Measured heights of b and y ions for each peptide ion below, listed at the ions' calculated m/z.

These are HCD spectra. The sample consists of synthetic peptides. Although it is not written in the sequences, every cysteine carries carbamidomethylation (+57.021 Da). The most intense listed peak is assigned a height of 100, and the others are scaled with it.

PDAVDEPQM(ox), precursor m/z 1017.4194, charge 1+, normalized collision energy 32
'213.0870','8' = b2+;
'284.1241','22' = b3+;
'294.1118','10' = y2+;
'383.1925','10' = b4+;
'391.1646','100' = y3+;
'498.2195','16' = b5+;
'520.2072','3' = y4+;
'627.2620','12' = b6+

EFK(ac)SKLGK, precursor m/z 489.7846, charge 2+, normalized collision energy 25
'147.1128','29' = y1+;
'204.1343','49' = y2+;
'277.1183','12' = b2+;
'317.2183','34' = y3+;
'351.7291','39' = y6++;
'425.2633','47' = y7++;
'445.3133','11' = y4+;
'447.2238','21' = b3+;
'532.3453','100' = y5+;
'702.4509','70' = y6+;
'775.4349','11' = b6+;
'832.4564','20' = b7+;
'849.5193','2' = y7+

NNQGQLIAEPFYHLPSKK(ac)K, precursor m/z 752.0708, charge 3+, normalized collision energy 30
'147.1128','22' = y1+;
'229.0931','38' = b2+;
'317.2183','23' = y2+;
'357.1517','31' = b3+;
'414.1732','8' = b4+;
'629.3981','70' = y5+;
'643.8664','92' = y10++;
'708.3877','24' = y11++;
'742.4822','27' = y6+;
'743.9062','100' = y12++;
'800.4483','73' = y13++;
'856.9904','58' = y14++;
'879.5411','23' = y7+;
'921.0197','9' = y15++;
'949.5303','76' = y16++;
'1013.5596','8' = y17++;
'1042.6044','8' = y8+;
'1054.5498','7' = b18++;
'1189.6729','7' = y9+;
'1286.7256','51' = y10+;
'1486.8053','16' = y12+

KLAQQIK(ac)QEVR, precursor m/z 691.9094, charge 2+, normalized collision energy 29
'175.1190','20' = y1+;
'242.1863','14' = b2+;
'274.1874','33' = y2+;
'313.2234','11' = b3+;
'403.2299','10' = y3+;
'471.7720','2' = y7++;
'531.2885','17' = y4+;
'535.8013','6' = y8++;
'555.3193','2' = b9++;
'569.3406','5' = b5+;
'571.3198','7' = y9++;
'627.8619','8' = y10++;
'682.4246','12' = b6+;
'701.3940','49' = y5+;
'814.4781','44' = y6+;
'852.5302','8' = b7+;
'942.5367','53' = y7+;
'980.5887','3' = b8+;
'1070.5953','46' = y8+;
'1109.6313','17' = b9+;
'1141.6324','100' = y9+;
'1208.6997','7' = b10+;
'1254.7164','42' = y10+

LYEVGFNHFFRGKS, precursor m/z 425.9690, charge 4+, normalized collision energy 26
'106.0499','4' = y1+;
'277.1547','11' = b2+;
'291.1663','1' = y3+;
'293.4926','1' = y7+++;
'371.2057','4' = y6++;
'380.5297','2' = y9+++;
'399.5368','19' = y10+++;
'406.1973','1' = b3+;
'432.5596','9' = y11+++;
'439.7352','13' = y7++;
'447.2674','2' = y4+;
'475.5739','2' = y12+++;
'496.7567','19' = y8++;
'529.9283','10' = y13+++;
'562.2871','1' = b5+;
'570.2909','9' = y9++;
'594.3358','7' = y5+;
'598.8016','100' = y10++;
'648.3358','79' = y11++;
'712.8571','19' = y12++;
'741.4042','8' = y6+;
'878.4631','3' = y7+;
'992.5061','1' = y8+

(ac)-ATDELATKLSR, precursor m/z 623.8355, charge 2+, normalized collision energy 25
'175.1190','16' = y1+;
'215.1026','11' = b2+;
'262.1510','23' = y2+;
'330.1296','18' = b3+;
'375.2350','29' = y3+;
'394.7531','20' = y7++;
'459.1722','58' = b4+;
'459.2744','42' = y8++;
'503.3300','21' = y4+;
'516.7878','21' = y9++;
'567.3117','78' = y10++;
'572.2562','34' = b5+;
'604.3777','54' = y5+;
'643.2933','15' = b6+;
'675.4148','100' = y6+;
'788.4988','48' = y7+;
'917.5414','20' = y8+;
'1032.5684','18' = y9+

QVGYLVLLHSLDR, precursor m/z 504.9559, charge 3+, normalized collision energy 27
'175.1190','11' = y1+;
'228.1343','9' = b2+;
'290.1459','2' = y2+;
'314.1641','26' = y5++;
'370.7061','16' = y6++;
'427.2481','35' = y7++;
'476.7823','53' = y8++;
'490.2620','33' = y4+;
'533.3244','100' = y9++;
'614.8561','9' = y10++;
'627.3209','46' = y5+;
'643.3668','89' = y11++;
'692.9010','5' = y12++;
'740.4050','25' = y6+;
'853.4890','25' = y7+;
'952.5574','7' = y8+

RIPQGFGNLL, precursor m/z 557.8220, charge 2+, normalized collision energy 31
'132.1019','7' = y1+;
'245.1860','17' = y2+;
'270.1924','31' = b2+;
'435.7327','16' = b8++;
'492.2747','22' = b9++;
'495.3038','10' = b4+;
'552.3253','16' = b5+;
'699.3937','20' = b6+;
'756.4152','10' = b7+;
'845.4516','8' = y8+;
'870.4581','100' = b8+;
'983.5421','19' = b9+

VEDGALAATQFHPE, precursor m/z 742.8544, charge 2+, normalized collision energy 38
'148.0604','11' = y1+;
'229.1183','68' = b2+;
'245.1132','100' = y2+;
'344.1452','20' = b3+;
'382.1721','80' = y3+;
'401.1667','9' = b4+;
'472.2038','12' = b5+;
'529.2405','22' = y4+;
'585.2878','39' = b6+;
'656.3250','54' = b7+;
'657.2991','20' = y5+;
'758.3468','24' = y6+;
'829.3839','29' = y7+;
'900.4210','45' = y8+;
'1013.5051','24' = y9+;
'1084.5422','4' = y10+;
'1141.5636','6' = y11+;
'1256.5906','8' = y12+

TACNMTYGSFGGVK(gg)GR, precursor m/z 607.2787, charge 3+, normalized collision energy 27
'173.0921','23' = b2+;
'175.1190','5' = y1+;
'232.1404','17' = y2+;
'237.6428','3' = y3++;
'287.1770','5' = y4++;
'315.6877','9' = y5++;
'333.1227','5' = b3+;
'344.1985','14' = y6++;
'417.7327','17' = y7++;
'447.1656','5' = b4+;
'461.2487','12' = y8++;
'474.2783','34' = y3+;
'489.7594','13' = y9++;
'571.2911','17' = y10++;
'573.3467','18' = y4+;
'578.2061','8' = b5+;
'621.8149','16' = y11++;
'630.3682','36' = y5+;
'679.2538','7' = b6+;
'687.3896','100' = y6+;
'744.3566','10' = y13++;
'824.3719','18' = y14++;
'834.4581','30' = y7+;
'899.3386','3' = b8+;
'921.4901','14' = y8+;
'978.5115','43' = y9+;
'986.3706','3' = b9+;
'1141.5748','18' = y10+;
'1242.6226','11' = y11+;
'1373.6631','2' = y12+

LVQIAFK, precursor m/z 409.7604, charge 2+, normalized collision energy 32
'147.1128','61' = y1+;
'213.1598','42' = b2+;
'294.1812','86' = y2+;
'341.2183','27' = b3+;
'365.2183','100' = y3+;
'454.3024','1' = b4+;
'478.3024','54' = y4+;
'606.3610','93' = y5+;
'705.4294','60' = y6+

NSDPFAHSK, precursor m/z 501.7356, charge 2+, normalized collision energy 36
'147.1128','4' = y1+;
'202.0822','39' = b2+;
'234.1448','15' = y2+;
'317.1092','9' = b3+;
'343.6847','40' = y6++;
'371.2037','30' = y3+;
'385.1668','2' = b7++;
'401.1981','2' = y7++;
'442.2408','25' = y4+;
'589.3093','20' = y5+;
'686.3621','100' = y6+;
'801.3890','13' = y7+;
'888.4210','7' = y8+

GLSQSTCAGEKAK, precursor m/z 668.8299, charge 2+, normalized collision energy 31
'147.1128','12' = y1+;
'171.1128','37' = b2+;
'218.1499','17' = y2+;
'258.1448','13' = b3+;
'346.2449','14' = y3+;
'386.2034','7' = b4+;
'473.2354','6' = b5+;
'476.2318','6' = y9++;
'540.2611','15' = y10++;
'583.7772','100' = y11++;
'603.3461','12' = y6+;
'640.3192','8' = y12++;
'763.3767','27' = y7+;
'805.3509','6' = b8+;
'864.4244','44' = y8+;
'951.4564','87' = y9+;
'1079.5150','12' = y10+;
'1166.5470','31' = y11+;
'1190.5470','11' = b12+